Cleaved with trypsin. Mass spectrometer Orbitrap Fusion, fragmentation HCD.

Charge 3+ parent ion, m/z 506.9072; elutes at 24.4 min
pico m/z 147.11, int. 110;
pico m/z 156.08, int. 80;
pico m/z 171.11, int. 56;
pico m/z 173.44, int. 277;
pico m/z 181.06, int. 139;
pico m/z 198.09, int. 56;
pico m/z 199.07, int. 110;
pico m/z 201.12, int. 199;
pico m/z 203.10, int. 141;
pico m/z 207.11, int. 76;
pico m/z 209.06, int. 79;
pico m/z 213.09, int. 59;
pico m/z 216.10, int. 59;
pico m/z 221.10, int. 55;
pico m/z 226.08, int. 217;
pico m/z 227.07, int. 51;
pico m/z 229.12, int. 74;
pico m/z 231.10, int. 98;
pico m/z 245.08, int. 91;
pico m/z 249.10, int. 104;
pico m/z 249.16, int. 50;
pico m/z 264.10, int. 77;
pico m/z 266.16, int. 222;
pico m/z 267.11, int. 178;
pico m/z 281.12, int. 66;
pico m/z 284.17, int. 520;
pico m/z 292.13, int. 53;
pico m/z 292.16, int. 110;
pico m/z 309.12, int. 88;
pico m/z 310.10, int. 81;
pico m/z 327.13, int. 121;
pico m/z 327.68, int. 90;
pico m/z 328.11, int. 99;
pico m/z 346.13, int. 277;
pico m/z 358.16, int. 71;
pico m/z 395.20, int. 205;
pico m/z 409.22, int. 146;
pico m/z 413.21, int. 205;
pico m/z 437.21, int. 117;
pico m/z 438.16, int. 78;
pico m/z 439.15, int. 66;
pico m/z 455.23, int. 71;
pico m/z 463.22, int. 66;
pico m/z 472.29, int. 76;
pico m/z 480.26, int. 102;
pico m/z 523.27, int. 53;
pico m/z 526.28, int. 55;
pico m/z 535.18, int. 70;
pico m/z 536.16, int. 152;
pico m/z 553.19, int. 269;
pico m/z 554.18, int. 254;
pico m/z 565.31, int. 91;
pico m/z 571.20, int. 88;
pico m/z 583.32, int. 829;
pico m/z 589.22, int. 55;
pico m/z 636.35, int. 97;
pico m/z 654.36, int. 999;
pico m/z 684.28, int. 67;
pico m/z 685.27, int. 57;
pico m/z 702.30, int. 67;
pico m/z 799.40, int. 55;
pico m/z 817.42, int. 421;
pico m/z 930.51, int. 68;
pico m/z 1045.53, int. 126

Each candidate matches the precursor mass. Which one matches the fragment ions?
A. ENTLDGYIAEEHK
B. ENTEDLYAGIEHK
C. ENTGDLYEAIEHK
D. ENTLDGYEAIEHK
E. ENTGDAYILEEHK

The answer is B. The number of matched b and y ions is 4 for A, 15 for B, 4 for C, 4 for D and 4 for E.

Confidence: very strong
Explained peaks: 147.11 = y1, 171.11 = int. GI, 201.12 = int. DL-CO, 203.10 = int. TE-CO, 207.11 = y3²⁺, 213.09 = int. TE-H2O, 216.10 = a2, 226.08 = b2-H2O, 227.07 = b2-NH3, 229.12 = int. DL, 231.10 = int. TE, 245.08 = int. ED, 249.10 = int. EH-H2O, 266.16 = y2-H2O, 267.11 = int. EH, 284.17 = y2, 292.13 = int. YAG, 292.16 = y5²⁺, 327.13 = b3-H2O, 327.68 = y6²⁺, 328.11 = b3-NH3, 346.13 = int. TED, 358.16 = int. EDL, 395.20 = y3-H2O, 409.22 = y7²⁺, 413.21 = y3, 437.21 = int. GIEH, 463.22 = int. DLYA, 523.27 = y9²⁺, 565.31 = y5-H2O, 571.20 = b5-H2O, 583.32 = y5, 589.22 = b5, 636.35 = y6-H2O, 654.36 = y6, 684.28 = b6-H2O, 685.27 = b6-NH3, 702.30 = b6, 799.40 = y7-H2O, 817.42 = y7, 930.51 = y8, 1045.53 = y9